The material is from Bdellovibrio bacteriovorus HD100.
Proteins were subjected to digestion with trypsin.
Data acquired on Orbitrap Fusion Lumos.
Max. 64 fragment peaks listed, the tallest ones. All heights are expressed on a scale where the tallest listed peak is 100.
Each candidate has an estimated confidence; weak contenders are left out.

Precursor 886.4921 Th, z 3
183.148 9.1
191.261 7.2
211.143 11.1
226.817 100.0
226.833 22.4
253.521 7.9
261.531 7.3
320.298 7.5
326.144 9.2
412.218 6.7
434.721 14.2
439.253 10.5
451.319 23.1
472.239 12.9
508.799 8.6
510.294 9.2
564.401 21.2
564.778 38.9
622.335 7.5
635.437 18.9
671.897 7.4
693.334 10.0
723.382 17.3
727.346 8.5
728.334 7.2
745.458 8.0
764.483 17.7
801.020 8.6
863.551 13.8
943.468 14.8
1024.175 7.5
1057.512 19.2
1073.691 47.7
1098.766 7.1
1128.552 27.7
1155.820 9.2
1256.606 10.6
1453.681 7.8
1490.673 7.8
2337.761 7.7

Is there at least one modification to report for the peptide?
Yes. Modification list: a TMTpro tag on the N-terminus and a TMTpro tag on K19.

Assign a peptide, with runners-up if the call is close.
(tmtpro)-SETTYGNAQQSLPIVEALK(tmtpro) (confidence 99%)

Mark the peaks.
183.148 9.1 unassigned
191.261 7.2 unassigned
211.143 11.1 unassigned
226.817 100.0 unassigned
226.833 22.4 unassigned
253.521 7.9 unassigned
261.531 7.3 unassigned
320.298 7.5 unassigned
326.144 9.2 unassigned
412.218 6.7 unassigned
434.721 14.2 unassigned
439.253 10.5 int(PIVE)
451.319 23.1 y1
472.239 12.9 unassigned
508.799 8.6 unassigned
510.294 9.2 int(PIVEA)
564.401 21.2 y2
564.778 38.9 unassigned
622.335 7.5 b3
635.437 18.9 y3
671.897 7.4 unassigned
693.334 10.0 unassigned
723.382 17.3 b4
727.346 8.5 unassigned
728.334 7.2 unassigned
745.458 8.0 unassigned
764.483 17.7 y4
801.020 8.6 unassigned
863.551 13.8 y5
943.468 14.8 b6
1024.175 7.5 unassigned
1057.512 19.2 b7
1073.691 47.7 y7
1098.766 7.1 unassigned
1128.552 27.7 b8
1155.820 9.2 unassigned
1256.606 10.6 b9
1453.681 7.8 b11-H2O
1490.673 7.8 unassigned
2337.761 7.7 unassigned

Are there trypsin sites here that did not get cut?
The peptide contains none.

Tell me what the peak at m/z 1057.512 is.
The ion observed at m/z 1057.512 is b7. It represents the first 7 residues (SETTYGN), charge 1+.

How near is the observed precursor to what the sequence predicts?
-0.9 ppm, based on a calculated m/z of 886.4929.